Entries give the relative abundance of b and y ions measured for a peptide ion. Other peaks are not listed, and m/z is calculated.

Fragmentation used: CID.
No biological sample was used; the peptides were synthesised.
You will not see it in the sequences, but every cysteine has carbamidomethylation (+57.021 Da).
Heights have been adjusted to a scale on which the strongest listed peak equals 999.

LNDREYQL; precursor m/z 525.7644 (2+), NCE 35
228.134	40	b2+
260.160	60	y2+
343.161	20	b3+
396.188	40	b6++
412.201	20	y6++
423.224	30	y3+
460.217	999	b7++
469.222	60	y7++
499.262	50	b4+
628.305	60	b5+
708.367	20	y5+
791.368	220	b6+
823.394	70	y6+
919.427	140	b7+
937.437	30	y7+

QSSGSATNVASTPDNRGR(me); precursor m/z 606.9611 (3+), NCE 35
258.654	30	y4++
364.694	20	y6++
458.733	20	y8++
494.252	90	y9++
543.786	30	y10++
600.808	999	y11++
651.331	200	y12++
686.850	190	y13++
730.366	80	y14++
758.877	60	y15++
802.393	170	y16++
845.909	10	y17++

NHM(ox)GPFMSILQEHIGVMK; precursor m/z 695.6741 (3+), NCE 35
217.625	10	y4++
252.109	130	b2+
278.153	40	y2+
342.697	30	y6++
377.222	20	y3+
399.145	30	b3+
407.218	20	y7++
434.243	80	y4+
456.166	10	b4+
459.683	10	b8++
471.247	10	y8++
516.226	30	b9++
527.789	100	y9++
547.327	70	y5+
572.768	30	b10++
584.331	30	y10++
627.847	50	y11++
636.797	80	b11++
684.386	999	y6+
700.287	20	b6+
701.318	10	b12++
769.848	50	b13++
813.429	140	y7+
815.428	100	y14++
826.390	60	b14++
831.328	30	b7+
843.939	370	y15++
854.900	70	b15++
904.435	150	b16++
918.360	959	b8+
941.487	190	y8+
969.955	190	b17++
1031.444	50	b9+
1054.571	120	y9+
1144.528	20	b10+
1167.655	10	y10+
1254.688	30	y11+
1385.728	10	y12+

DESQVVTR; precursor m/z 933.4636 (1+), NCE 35
332.109	10	b3+
375.235	30	y3+
460.167	30	b4+
474.303	20	y4+
559.236	90	b5+
689.394	569	y6+
759.352	30	b7+
818.437	999	y7+